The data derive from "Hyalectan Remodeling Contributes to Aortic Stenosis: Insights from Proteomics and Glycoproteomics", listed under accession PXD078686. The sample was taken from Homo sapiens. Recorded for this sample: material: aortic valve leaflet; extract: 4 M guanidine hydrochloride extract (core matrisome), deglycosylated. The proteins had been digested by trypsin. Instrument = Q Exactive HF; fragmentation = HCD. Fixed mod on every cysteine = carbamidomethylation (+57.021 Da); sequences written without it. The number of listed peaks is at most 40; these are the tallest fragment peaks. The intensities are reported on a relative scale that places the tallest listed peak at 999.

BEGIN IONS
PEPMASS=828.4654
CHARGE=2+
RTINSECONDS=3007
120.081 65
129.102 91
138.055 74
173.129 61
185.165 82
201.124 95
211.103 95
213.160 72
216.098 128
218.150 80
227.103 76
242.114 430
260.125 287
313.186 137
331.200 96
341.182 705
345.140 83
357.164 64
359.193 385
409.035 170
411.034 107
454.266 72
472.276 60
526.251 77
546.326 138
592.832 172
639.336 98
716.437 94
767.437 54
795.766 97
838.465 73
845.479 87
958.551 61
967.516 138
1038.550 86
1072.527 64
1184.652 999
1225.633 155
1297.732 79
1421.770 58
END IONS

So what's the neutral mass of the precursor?
Using (m/z − 1.00728) × 2, the mass is 1654.916 Da.

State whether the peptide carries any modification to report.
No reportable modification.

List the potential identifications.
  SATVIPEIEGIKAEAK | 99%

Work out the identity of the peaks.
1184.652 y(11)+ | 341.182 b(4)-H2O+ | 242.114 b(3)-H2O+ | 359.193 b(4)+ | 260.125 b(3)+ | 592.832 y(11)++ | 546.326 y(5)+ | 639.336 internal PEIEGI | 331.200 a(4)+ | 201.124 y(2)-NH3+ | 716.437 y(7)+ | 129.102 y(1)-H2O+ | 845.479 y(8)+ | 185.165 internal VI-CO | 218.150 y(2)+ | 1297.732 y(12)+ | 526.251 internal PEIEG | 227.103 internal PE | 213.160 internal VI | 454.266 b(5)-H2O+ | 958.551 y(9)+ | 472.276 b(5)+ | 1421.770 b(14)-NH3+